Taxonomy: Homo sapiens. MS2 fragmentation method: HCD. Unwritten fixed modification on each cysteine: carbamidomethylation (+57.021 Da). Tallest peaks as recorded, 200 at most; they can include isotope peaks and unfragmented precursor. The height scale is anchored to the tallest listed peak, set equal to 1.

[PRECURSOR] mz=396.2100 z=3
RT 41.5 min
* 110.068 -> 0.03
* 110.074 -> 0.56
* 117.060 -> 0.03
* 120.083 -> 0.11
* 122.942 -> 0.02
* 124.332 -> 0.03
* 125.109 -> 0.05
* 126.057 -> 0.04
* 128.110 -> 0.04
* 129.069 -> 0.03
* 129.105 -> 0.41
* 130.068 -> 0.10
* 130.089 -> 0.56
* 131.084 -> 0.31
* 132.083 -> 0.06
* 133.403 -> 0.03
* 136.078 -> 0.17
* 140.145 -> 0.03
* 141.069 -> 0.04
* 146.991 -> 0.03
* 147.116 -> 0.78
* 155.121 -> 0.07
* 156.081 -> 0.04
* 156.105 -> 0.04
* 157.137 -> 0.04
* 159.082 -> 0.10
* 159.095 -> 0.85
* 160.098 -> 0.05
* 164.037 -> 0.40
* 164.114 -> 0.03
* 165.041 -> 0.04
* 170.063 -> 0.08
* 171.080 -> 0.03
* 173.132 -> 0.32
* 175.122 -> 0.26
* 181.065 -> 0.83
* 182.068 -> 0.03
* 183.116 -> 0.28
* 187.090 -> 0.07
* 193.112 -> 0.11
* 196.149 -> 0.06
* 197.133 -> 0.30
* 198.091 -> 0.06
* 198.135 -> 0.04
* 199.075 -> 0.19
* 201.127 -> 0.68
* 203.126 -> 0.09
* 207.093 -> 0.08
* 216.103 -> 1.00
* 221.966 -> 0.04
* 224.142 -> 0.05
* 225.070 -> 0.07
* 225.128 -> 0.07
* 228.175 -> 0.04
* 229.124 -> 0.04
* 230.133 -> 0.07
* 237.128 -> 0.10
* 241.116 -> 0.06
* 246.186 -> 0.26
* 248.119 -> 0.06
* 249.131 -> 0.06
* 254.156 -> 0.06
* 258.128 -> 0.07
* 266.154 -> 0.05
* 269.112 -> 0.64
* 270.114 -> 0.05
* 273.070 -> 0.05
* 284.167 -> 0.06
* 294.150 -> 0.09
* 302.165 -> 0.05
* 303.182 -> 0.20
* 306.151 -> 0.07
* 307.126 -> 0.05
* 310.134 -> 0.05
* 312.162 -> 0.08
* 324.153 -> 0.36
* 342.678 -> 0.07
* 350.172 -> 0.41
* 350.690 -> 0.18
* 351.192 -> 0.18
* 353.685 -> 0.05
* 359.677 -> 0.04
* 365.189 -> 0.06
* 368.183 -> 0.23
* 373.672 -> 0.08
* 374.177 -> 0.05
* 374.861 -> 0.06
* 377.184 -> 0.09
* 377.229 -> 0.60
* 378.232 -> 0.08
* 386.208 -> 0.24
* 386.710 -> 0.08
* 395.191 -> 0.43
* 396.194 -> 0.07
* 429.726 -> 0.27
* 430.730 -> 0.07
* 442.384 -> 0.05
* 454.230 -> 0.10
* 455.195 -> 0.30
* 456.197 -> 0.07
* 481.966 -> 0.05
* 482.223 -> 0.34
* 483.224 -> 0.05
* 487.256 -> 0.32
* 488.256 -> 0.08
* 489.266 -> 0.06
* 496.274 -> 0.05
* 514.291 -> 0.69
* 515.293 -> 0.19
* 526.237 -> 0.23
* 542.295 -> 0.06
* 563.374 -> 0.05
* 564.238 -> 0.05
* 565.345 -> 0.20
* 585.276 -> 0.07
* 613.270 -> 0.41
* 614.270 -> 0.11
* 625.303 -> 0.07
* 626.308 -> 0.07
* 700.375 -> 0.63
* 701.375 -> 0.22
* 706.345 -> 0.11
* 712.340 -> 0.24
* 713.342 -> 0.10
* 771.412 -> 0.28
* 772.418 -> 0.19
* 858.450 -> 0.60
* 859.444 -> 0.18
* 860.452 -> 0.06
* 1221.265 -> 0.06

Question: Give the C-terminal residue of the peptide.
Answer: K = lysine.

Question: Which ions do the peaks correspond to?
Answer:
| m/z | ion |
|---|---|
| 110.074 | H immonium |
| 129.105 | y1-H2O |
| 130.089 | y1-NH3 |
| 147.116 | y1 |
| 159.095 | W immonium |
| 160.098 | W immonium isotope |
| 198.091 | b2-H2O |
| 199.075 | b2-NH3 |
| 216.103 | b2 |
| 228.175 | y2-H2O |
| 246.186 | y2 |
| 312.162 | b3-NH3 |
| 350.690 | y5(2+) |
| 377.229 | y3 |
| 378.232 | y3 isotope |
| 386.208 | y6(2+) |
| 386.710 | y6(2+) isotope |
| 429.726 | y7(2+) |
| 487.256 | b5 |
| 488.256 | b5 isotope |
| 514.291 | y4 |
| 515.293 | y4 isotope |
| 700.375 | y5 |
| 701.375 | y5 isotope |
| 771.412 | y6 |
| 772.418 | y6 isotope |
| 858.450 | y7 |

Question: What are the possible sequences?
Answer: SQLSAWHMVK (prob. 99%)

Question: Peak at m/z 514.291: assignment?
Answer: The ion y4 gives the peak at m/z 514.291; it corresponds to the last 4 residues (HMVK), charge 1+.